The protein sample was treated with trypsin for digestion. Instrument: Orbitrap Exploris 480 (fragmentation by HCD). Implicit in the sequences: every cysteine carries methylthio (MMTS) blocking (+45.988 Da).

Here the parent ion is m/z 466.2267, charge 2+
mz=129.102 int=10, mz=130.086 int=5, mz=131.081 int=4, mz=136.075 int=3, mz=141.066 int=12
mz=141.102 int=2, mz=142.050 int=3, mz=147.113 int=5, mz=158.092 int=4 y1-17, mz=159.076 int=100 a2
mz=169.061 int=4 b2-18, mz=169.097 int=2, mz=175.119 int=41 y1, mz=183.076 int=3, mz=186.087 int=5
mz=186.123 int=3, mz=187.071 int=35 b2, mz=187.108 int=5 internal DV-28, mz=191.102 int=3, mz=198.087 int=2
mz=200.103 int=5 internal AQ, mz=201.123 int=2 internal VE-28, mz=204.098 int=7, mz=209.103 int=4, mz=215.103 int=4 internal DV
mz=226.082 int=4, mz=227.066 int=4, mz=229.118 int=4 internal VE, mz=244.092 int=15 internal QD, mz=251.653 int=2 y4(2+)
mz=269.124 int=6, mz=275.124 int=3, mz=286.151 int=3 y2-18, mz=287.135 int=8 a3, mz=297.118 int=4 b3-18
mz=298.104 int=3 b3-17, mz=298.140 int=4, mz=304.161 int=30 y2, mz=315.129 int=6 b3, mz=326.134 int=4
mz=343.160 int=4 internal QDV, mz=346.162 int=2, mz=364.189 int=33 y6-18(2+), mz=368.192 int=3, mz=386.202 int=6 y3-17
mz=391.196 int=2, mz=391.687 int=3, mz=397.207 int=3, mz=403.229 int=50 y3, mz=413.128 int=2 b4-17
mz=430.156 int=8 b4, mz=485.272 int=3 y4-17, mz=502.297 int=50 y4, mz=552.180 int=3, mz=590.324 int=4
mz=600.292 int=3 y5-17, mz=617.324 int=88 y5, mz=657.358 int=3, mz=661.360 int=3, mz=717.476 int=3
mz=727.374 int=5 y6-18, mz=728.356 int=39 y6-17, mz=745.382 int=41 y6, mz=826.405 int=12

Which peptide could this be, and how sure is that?
DAQDVVER, very high, 99%